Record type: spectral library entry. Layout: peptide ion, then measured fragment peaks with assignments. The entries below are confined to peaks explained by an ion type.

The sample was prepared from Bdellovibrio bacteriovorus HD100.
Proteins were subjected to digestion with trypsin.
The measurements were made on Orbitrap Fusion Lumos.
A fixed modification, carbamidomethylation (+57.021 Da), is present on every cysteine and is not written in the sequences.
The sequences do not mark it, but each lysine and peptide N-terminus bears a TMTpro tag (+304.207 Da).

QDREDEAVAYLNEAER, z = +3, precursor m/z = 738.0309
m_z=175.119, ab=648, ion=y1
m_z=305.215, ab=109, ion=cleaved tag
m_z=375.199, ab=408, ion=y3
m_z=417.227, ab=103, ion=b4++
m_z=474.738, ab=1000, ion=b5++
m_z=487.213, ab=111, ion=y4-NH3
m_z=539.261, ab=334, ion=b6++
m_z=574.778, ab=343, ion=b7++
m_z=618.283, ab=279, ion=y5
m_z=624.311, ab=139, ion=b8++
m_z=659.828, ab=609, ion=b9++
m_z=731.371, ab=280, ion=y6
m_z=741.365, ab=436, ion=b10++
m_z=741.865, ab=454, ion=b10++ 13C
m_z=832.898, ab=337, ion=y14++
m_z=833.402, ab=424, ion=y14++ 13C
m_z=854.924, ab=251, ion=b12++
m_z=894.431, ab=331, ion=y7
m_z=965.471, ab=457, ion=y8
m_z=1135.576, ab=290, ion=y10
m_z=1148.549, ab=188, ion=b7
m_z=1264.623, ab=340, ion=y11
How sure: confident, 99%

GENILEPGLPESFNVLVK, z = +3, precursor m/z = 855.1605
m_z=155.081, ab=139, ion=int. PG
m_z=209.092, ab=40, ion=int. EP-H2O
m_z=214.119, ab=31, ion=int. NV
m_z=227.102, ab=117, ion=int. EP
m_z=243.133, ab=33, ion=int. LE
m_z=262.118, ab=31, ion=int. FN
m_z=268.165, ab=98, ion=int. PGL
m_z=296.123, ab=68, ion=int. PES-H2O
m_z=305.214, ab=45, ion=cleaved tag
m_z=314.134, ab=130, ion=int. PES
m_z=349.150, ab=43, ion=int. SFN
m_z=361.187, ab=24, ion=int. FNV
m_z=362.235, ab=25, ion=b1
m_z=448.219, ab=35, ion=int. SFNV
m_z=451.319, ab=765, ion=y1
m_z=461.202, ab=46, ion=int. PESF
m_z=491.279, ab=83, ion=b2
m_z=494.261, ab=51, ion=int. PGLPE
m_z=550.388, ab=608, ion=y2
m_z=575.245, ab=137, ion=int. PESFN
m_z=581.292, ab=31, ion=int. PGLPES
m_z=605.320, ab=436, ion=b3
m_z=663.471, ab=651, ion=y3
m_z=674.314, ab=167, ion=int. PESFNV
m_z=690.409, ab=146, ion=a4
m_z=718.404, ab=587, ion=b4
m_z=762.540, ab=142, ion=y4
m_z=802.469, ab=28, ion=y12++
m_z=802.970, ab=51, ion=y12++ 13C
m_z=831.488, ab=441, ion=b5
m_z=876.582, ab=111, ion=y5
m_z=932.536, ab=85, ion=a6
m_z=943.503, ab=34, ion=b6-NH3
m_z=960.531, ab=1000, ion=b6
m_z=1023.650, ab=37, ion=y6
m_z=1057.578, ab=14, ion=b7
m_z=1093.663, ab=16, ion=y7-NH3
m_z=1096.594, ab=12, ion=b8-H2O
m_z=1097.594, ab=13, ion=b8-H2O 13C
m_z=1110.684, ab=49, ion=y7
m_z=1114.604, ab=134, ion=b8
m_z=1199.693, ab=57, ion=a9
m_z=1209.676, ab=17, ion=b9-H2O
m_z=1210.682, ab=24, ion=b9-H2O 13C
m_z=1227.689, ab=151, ion=b9
m_z=1228.691, ab=195, ion=b9 13C
m_z=1239.726, ab=13, ion=y8
m_z=1319.760, ab=22, ion=y9-NH3
m_z=1320.753, ab=22, ion=y9-NH3 13C
m_z=1336.778, ab=87, ion=y9
m_z=1337.781, ab=138, ion=y9 13C
m_z=1603.945, ab=15, ion=y12
How sure: confident, 99%